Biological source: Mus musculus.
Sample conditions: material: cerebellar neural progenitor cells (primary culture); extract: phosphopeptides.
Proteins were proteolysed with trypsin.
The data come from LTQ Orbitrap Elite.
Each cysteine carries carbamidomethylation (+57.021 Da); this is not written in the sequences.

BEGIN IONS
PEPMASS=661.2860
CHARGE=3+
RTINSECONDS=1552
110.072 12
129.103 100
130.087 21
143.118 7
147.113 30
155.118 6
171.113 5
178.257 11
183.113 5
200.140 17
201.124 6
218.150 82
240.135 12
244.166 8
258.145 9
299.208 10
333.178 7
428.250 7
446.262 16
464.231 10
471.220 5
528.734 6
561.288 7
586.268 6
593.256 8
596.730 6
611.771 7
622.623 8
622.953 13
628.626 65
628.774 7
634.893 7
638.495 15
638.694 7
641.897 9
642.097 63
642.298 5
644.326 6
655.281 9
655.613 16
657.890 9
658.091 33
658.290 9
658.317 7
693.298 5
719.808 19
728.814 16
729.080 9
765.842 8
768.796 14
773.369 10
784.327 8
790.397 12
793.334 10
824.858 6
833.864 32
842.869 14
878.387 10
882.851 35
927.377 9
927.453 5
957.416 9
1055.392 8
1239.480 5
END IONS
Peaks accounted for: 147.113 y1 +K, 218.150 y2 +A, 333.178 y3 +D, 446.262 y4 +L, 561.288 y5 +D, 790.397 y7 +QT, 927.453 y8 +H, 464.231 y8++, 586.268 y10++ +ED, 927.377 y16++, 200.140 b2 +KA, 299.208 b3 +V, 428.250 b4 +E, 1055.392 b9, 596.730 b10++ +H, 768.796 b13++ +QTD, 882.851 b15++ +LD, 129.103 y1-H2O, 130.087 y1-NH3, 201.124 y2-NH3, 644.326 y6-H2O, 773.369 y7-NH3, 728.814 y13-H3PO4++, 793.334 y14-H3PO4++, 842.869 y15-H3PO4++, 878.387 y16-H3PO4++, 183.113 b2-NH3, 957.416 b9-H3PO4, 611.771 b11-H3PO4++, 719.808 b13-H3PO4++, 833.864 b15-H3PO4++, 628.626 parent-H3PO4+++, 655.281 parent-H2O+++, 655.613 parent-NH3+++, 143.118 int AV-CO, 171.113 int AV, 110.072 H immonium
Rank 1: KAVES(ph)TDEDHQTDLDAK
Confidence in the match: 0.60
Also possible: KAVEST(ph)DEDHQTDLDAK - 0.40
Protein's organism: Mus musculus
Observed mass: 1980.836 Da